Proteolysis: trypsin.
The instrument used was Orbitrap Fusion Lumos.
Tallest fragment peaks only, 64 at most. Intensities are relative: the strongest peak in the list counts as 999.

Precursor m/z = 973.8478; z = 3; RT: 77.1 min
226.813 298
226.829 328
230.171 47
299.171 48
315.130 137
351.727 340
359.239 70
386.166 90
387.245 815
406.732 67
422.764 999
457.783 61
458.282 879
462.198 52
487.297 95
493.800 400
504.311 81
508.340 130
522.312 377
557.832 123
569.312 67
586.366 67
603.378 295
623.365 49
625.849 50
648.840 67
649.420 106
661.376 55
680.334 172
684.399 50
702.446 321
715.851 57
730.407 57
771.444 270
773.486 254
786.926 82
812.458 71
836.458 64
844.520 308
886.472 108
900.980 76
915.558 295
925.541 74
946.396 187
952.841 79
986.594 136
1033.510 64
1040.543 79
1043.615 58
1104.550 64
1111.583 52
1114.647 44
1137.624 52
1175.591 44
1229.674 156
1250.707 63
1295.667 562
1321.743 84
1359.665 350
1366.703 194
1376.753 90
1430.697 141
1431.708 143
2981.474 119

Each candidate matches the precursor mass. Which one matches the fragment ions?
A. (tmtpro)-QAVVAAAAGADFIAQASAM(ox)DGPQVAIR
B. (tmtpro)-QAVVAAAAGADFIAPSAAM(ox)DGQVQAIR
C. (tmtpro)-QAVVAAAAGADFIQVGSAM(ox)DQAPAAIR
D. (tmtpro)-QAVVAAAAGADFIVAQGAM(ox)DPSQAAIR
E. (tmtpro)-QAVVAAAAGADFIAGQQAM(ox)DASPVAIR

Choice B ((tmtpro)-QAVVAAAAGADFIAPSAAM(ox)DGQVQAIR). b and y ion matches: 17 for A, 23 for B, 14 for C, 14 for D and 16 for E.

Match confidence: 98%
Annotation:
299.171 → int VQA
315.130 → int AGAD
359.239 → y(3)
487.297 → y(4)
504.311 → b(2)
586.366 → y(5)
603.378 → b(3)
680.334 → y(13)²⁺
702.446 → b(4)
715.851 → y(14)²⁺
771.444 → y(7)
773.486 → b(5)
844.520 → b(6)
886.472 → y(8)
915.558 → b(7)
986.594 → b(8)
1033.510 → y(9)
1040.543 → y(10)-CH4SO
1043.615 → b(9)
1104.550 → y(10)
1111.583 → y(11)-CH4SO
1114.647 → b(10)
1175.591 → y(11)
1229.674 → b(11)
1295.667 → y(13)-CH4SO
1359.665 → y(13)
1366.703 → y(14)-CH4SO
1376.753 → b(12)
1430.697 → y(14)
1431.708 → y(14) 13C